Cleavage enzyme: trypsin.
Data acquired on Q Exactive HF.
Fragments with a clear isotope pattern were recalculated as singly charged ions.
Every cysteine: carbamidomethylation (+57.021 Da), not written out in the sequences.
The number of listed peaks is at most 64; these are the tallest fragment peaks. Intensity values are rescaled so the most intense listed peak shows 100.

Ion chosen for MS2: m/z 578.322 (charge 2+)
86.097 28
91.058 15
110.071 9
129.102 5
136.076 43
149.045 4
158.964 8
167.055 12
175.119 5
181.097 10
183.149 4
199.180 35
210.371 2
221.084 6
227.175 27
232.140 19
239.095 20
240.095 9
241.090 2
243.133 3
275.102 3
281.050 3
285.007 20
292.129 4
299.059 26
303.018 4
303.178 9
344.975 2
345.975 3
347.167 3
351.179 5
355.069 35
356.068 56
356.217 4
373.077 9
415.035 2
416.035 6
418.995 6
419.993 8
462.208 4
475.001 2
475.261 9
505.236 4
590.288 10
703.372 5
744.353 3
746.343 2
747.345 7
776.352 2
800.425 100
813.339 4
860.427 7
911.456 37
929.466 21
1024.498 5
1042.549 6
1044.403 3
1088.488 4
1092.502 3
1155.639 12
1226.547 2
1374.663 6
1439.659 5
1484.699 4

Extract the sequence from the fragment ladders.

Neutral mass 1154.629 Da (precursor m/z 578.322, 2+).

y series, C-terminal end first, starting from the mass of water plus a proton (19.018):
y1 175.119: +156.101 = R
y2 232.140: +57.021 = G
y3 347.167: +115.027 = D
y4 475.261: +128.094 = K
y5 590.288: +115.027 = D
y6 703.372: +113.084 = L/I
y7 800.425: +97.053 = P
y8 929.466: +129.041 = E
y9 1042.549: +113.083 = L/I
Difference between MH+ and the last y ion: 113.09 = L/I

b fragments, read from the N-terminus, starting with one proton (1.007):
b2 227.175: +226.168 = a mass that would fit L/I + L/I
b3 356.217: +129.042 = E

The matched sequence, LLEPIDKDGR, has a theoretical mass of 1154.630 Da. The masses do not tell L from I, so that choice is not read from the ladders.

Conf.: secure
What each peak is:
- imm L/I, 86.097
- y1, 175.119
- a2, 199.180
- b2, 227.175
- y2, 232.140
- int(LE), 243.133
- y3, 347.167
- b3, 356.217
- y4, 475.261
- y5, 590.288
- y6, 703.372
- y7, 800.425
- y8-H2O, 911.456
- y8, 929.466
- y9, 1042.549
- p, 1155.639